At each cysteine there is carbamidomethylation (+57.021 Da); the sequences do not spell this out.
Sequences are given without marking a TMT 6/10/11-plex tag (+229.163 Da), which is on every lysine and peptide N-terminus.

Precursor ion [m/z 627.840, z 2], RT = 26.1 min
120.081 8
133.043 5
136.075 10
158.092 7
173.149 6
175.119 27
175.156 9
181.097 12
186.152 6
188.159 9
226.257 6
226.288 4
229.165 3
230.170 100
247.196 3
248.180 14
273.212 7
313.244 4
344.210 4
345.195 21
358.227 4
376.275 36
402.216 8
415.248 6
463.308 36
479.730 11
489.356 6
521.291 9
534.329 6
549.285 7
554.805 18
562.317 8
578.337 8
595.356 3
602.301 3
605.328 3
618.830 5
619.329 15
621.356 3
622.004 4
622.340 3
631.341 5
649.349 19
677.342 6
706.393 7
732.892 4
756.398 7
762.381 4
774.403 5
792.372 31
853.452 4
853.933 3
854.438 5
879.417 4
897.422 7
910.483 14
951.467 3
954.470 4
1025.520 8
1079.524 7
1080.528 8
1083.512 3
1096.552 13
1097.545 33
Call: DGFQDSK (99%)
Modified residues: only the fixed ones
Monoisotopic mass: 1253.6658 Da
Bond coverage: 6 of 6
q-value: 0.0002
Protein: Serine/threonine-protein kinase SIK3 (SIK3, Q9Y2K2)
Position in protein: 1106-1112
Residues whose order the peaks leave open: none
Peak annotations:
- immonium F, 120.081
- intact tag, 230.170
- b1, 345.195
- y1, 376.275
- b2, 402.216
- y2, 463.308
- a3, 521.291
- b3, 549.285
- y3, 578.337
- precursor-H2O++, 618.830
- precursor-NH3++, 619.329
- a4, 649.349
- b4, 677.342
- y4, 706.393
- b5, 792.372
- y5, 853.452
- b6, 879.417
- y6, 910.483

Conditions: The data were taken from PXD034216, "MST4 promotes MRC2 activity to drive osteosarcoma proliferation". The sample was taken from Homo sapiens. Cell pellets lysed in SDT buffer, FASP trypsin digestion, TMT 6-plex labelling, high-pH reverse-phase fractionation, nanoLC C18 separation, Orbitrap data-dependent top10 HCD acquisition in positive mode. Digestion was done with trypsin. Mass spectrometer Orbitrap Fusion, fragmentation HCD.